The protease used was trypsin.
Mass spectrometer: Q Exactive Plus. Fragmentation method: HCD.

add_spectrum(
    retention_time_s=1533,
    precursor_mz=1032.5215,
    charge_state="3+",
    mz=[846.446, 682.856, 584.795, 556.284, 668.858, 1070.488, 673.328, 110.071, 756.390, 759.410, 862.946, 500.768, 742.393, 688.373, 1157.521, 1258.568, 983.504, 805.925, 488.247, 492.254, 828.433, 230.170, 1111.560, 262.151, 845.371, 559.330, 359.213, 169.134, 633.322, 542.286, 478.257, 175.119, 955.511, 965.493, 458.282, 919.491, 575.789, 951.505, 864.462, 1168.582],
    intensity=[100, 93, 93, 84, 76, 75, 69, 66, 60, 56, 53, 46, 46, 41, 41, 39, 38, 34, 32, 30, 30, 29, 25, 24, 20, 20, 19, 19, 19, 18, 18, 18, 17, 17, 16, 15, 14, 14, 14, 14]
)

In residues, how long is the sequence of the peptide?
Number of residues: 27.

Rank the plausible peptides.
- [TMT6plex]-EVTEASHQGPVFVNLTSPQGDANPESR, 0.90

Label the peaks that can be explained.
m/z 175.119: y(1)
m/z 262.151: y(2)
m/z 488.247: y(4)
m/z 673.328: y(6)
m/z 845.371: y(8)
m/z 1070.488: y(10)
m/z 1157.521: y(11)
m/z 1258.568: y(12)
m/z 359.213: b(1)
m/z 458.282: b(2)
m/z 559.330: b(3)
m/z 688.373: b(4)
m/z 759.410: b(5)
m/z 846.446: b(6)
m/z 983.504: b(7)
m/z 492.254: b(7)++
m/z 1111.560: b(8)
m/z 556.284: b(8)++
m/z 1168.582: b(9)
m/z 584.795: b(9)++
m/z 633.322: b(10)++
m/z 682.856: b(11)++
m/z 756.390: b(12)++
m/z 805.925: b(13)++
m/z 862.946: b(14)++
m/z 919.491: b(15)++
m/z 828.433: b(6)-H2O
m/z 965.493: b(7)-H2O
m/z 575.789: b(9)-H2O++
m/z 955.511: a(7)
m/z 110.071: immonium H
m/z 230.170: intact tag

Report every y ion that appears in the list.
y1, y2, y4, y6, y8, y10, y11 and y12.

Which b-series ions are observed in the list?
b1, b2, b3, b4, b5, b6, b7, b8, b9, b10, b11, b12, b13, b14 and b15.

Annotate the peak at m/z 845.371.
The peak at m/z 845.371 is the ion y(8), which here means the last 8 residues (GDANPESR), charge 1+.